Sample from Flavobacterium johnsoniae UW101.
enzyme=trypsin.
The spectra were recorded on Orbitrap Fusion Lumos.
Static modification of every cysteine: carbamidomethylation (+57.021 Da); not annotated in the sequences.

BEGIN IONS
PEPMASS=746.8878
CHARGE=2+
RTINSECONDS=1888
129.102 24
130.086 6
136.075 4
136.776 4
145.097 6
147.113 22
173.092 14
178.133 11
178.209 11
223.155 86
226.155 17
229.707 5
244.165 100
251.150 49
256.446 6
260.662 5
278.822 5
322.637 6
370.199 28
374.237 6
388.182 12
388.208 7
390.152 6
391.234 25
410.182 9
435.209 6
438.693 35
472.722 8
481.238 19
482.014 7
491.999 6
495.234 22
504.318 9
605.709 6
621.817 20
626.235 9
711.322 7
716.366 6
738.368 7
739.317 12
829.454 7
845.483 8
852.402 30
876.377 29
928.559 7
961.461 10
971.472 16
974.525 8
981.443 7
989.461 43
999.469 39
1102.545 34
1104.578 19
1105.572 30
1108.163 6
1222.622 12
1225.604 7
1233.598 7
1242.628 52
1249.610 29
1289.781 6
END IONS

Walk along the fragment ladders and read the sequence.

For the precursor at m/z 746.8878 in charge state 2+, the neutral mass is 1491.761 Da.

y ions read from the C-terminal end; the starting point is water plus a proton (19.018):
y1 147.113: +128.095 = K
y2 244.165: +97.052 = P
y3 391.234: +147.069 = F
y4 504.318: +113.084 = L/I
y? 845.483: +341.165 = unidentified residues
y? 974.525: +129.042 = E
y? 1105.572: +131.047 = M
y? 1242.628: +137.056 = H
How far from the last y ion to MH+? 250.14 = a gap that fits H + L/I (order open)

b ladder from the N-terminus, baseline proton = 1.007:
b2 251.150: +250.143 = a gap that fits H + L/I (order open)
b3 388.208: +137.058 = H
b? 876.377: +488.169 = unidentified residues
b? 989.461: +113.084 = L/I
b? 1102.545: +113.084 = L/I
b? 1249.610: +147.065 = F
Delta (MH+ - H2O - last b): 225.15 = a gap that fits K + P (order open)

Across the two ladders, b 876.377 to the complement of y 845.483: 228.08 = a gap that fits M + P, or N + N (order open)

Putting the steps together: <gap 250.143>HME<gap 228.08>LLFPK. This is not a full sequence. L is written for L/I.

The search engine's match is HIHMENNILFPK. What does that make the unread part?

The gap of 250.143 is HI, calculated 250.143.
The gap of 228.08 is NN, calculated 228.086.
The peptide's calculated mass is 1491.766 Da.

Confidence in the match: 0.99
What each peak is: 129.102: y1-H2O, 130.086: y1-NH3, 147.113: y1, 223.155: a2, 226.155: y2-H2O, 244.165: y2, 251.150: b2, 370.199: b3-H2O, 388.208: b3, 391.234: y3, 438.693: b7^2+, 495.234: b8^2+, 504.318: y4, 621.817: y10^2+, 845.483: y7, 876.377: b7, 961.461: a8, 974.525: y8, 989.461: b8, 1102.545: b9, 1105.572: y9, 1225.604: y10-NH3, 1242.628: y10, 1249.610: b10